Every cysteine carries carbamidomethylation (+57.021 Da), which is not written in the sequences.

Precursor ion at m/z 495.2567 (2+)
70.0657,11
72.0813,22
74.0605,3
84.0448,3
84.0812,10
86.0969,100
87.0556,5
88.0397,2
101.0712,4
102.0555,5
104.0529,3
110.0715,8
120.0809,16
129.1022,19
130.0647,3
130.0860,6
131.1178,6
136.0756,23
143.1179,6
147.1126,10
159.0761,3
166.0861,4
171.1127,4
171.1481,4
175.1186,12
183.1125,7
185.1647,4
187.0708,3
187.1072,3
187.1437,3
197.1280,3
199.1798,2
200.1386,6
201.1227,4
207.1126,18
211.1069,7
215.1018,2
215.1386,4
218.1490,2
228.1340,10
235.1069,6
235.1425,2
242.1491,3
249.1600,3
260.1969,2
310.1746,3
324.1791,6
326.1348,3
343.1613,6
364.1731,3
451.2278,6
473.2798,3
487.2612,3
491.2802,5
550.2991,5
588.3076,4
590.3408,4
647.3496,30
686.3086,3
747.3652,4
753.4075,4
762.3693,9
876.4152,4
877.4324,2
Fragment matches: immonium P (70.07) | immonium V (72.08) | immonium E-H2O (84.04) | immonium L/I (86.10) | immonium N (87.06) | immonium D (88.04) | immonium E (102.06) | immonium F (120.08) | y1 (175.12) | PV internal (197.13) | a2 (200.14) | b2-NH3 (211.11) | b2 (228.13) | y5²⁺ (324.18) | b3-NH3 (326.13) | b3 (343.16) | y3 (451.23) | y4 (550.30) | y5 (647.35) | y6 (762.37) | y7 (876.42)
Matches:
* LNDPVFER (prob. 0.99)
Molecular formula: C44H68N12O14
Monoisotopic mass: 988.4978 Da
Intensity explained: 55%
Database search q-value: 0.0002

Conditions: The enzyme used for digestion was trypsin.